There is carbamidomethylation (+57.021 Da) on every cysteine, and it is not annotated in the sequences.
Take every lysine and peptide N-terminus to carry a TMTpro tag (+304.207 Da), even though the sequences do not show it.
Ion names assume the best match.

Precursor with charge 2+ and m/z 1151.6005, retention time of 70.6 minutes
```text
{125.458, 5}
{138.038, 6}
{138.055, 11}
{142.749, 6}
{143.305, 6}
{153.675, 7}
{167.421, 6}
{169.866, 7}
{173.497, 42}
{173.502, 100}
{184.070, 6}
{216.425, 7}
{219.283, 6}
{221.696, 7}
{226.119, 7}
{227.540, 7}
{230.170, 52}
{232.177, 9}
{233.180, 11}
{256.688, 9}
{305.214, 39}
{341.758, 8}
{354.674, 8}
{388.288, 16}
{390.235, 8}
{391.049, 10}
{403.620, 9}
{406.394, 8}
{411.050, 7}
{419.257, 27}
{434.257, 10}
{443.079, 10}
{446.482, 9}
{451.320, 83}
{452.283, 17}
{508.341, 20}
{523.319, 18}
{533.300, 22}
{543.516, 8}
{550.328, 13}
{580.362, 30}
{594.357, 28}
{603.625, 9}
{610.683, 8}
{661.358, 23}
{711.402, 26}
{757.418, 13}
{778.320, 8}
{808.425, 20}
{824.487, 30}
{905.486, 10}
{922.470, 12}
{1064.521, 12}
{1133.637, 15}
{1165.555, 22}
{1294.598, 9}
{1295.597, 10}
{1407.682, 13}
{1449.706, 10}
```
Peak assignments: 451.32 is y1, 305.21 is tag ion, 580.36 is y2, 824.49 is y4, 419.26 is b1, 711.40 is y3, 661.36 is b3, 533.30 is b2, 1165.56 is b7, 808.43 is b4, 1407.68 is b9, 922.47 is b5, 1295.60 is b8 isotope, 1294.60 is b8
Proposed peptide: NNQFNQDELALMEK
Assignment confidence: 99%
Other contenders: none in contention
Calculated monoisotopic mass: 2301.1920 Da
Mass error: -2.4 ppm
Matched intensity: 38%
Backbone bonds with an ion: 12 of 13
Source protein: Tumor necrosis factor alpha-induced protein 8 (Tnfaip8, D4A9G3)
Protein positions: 102-115
Species: Rattus norvegicus
Measured neutral mass: 2301.186 Da
Order taken from the database: Q6-D7

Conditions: organism=Rattus norvegicus. Experimental condition: material: whole brain. The protein sample was treated with trypsin for digestion. The instrument in this experiment was Orbitrap Fusion; ions were fragmented by HCD.